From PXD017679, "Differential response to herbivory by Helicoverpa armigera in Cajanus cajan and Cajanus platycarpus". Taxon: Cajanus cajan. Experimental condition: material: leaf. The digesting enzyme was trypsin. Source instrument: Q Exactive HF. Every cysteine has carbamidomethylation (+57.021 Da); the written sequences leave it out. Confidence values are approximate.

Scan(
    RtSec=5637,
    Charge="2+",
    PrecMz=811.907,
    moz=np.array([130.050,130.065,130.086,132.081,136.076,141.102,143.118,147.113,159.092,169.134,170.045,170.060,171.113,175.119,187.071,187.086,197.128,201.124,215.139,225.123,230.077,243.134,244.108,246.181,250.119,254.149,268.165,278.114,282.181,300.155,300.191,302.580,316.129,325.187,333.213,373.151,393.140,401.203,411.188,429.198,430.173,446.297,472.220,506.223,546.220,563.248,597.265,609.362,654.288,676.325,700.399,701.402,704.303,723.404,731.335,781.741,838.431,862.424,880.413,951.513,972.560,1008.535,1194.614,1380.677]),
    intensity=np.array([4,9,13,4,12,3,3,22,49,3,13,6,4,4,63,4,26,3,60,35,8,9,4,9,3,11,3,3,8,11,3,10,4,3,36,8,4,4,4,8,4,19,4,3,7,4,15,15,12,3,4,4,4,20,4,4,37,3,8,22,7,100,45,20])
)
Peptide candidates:
  ELGEWGLDNYLSVK (99%)
Mods: none
Chemical formula: C74H111N17O24
Calculated monoisotopic mass: 1621.7988 Da
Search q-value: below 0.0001
Taxon: Cajanus cajan
Precursor neutral mass: 1621.799 Da
Ions assigned: 1008.54 -> y9+ | 187.07 -> GE internal | 215.14 -> a2+ | 159.09 -> Imm-W | 1194.61 -> y10+ | 838.43 -> y7+ | 333.21 -> y3+ | 225.12 -> b2-H2O+ | 147.11 -> y1+ | 951.51 -> y8+ | 723.40 -> y6+ | 1380.68 -> y12+ | 446.30 -> y4+ | 609.36 -> y5+ | 597.27 -> b5-H2O+ | 130.09 -> y1-NH3+ | 654.29 -> b6-H2O+ | 136.08 -> Imm-Y | 300.16 -> b3+ | 243.13 -> b2+ | 246.18 -> y2+ | 282.18 -> LSV-H2O internal | 373.15 -> GEW internal | 429.20 -> b4+ | 230.08 -> DN internal | 171.11 -> LG internal | 316.13 -> EW internal | 472.22 -> WGLD internal | 244.11 -> WG internal | 393.14 -> DNY internal | 411.19 -> b4-H2O+ | 430.17 -> GEWG internal | 401.20 -> a4+ | 278.11 -> NY internal | 143.12 -> LG-CO internal | 201.12 -> LS internal | 506.22 -> LDNY internal | 250.12 -> NY-CO internal | 300.19 -> LSV internal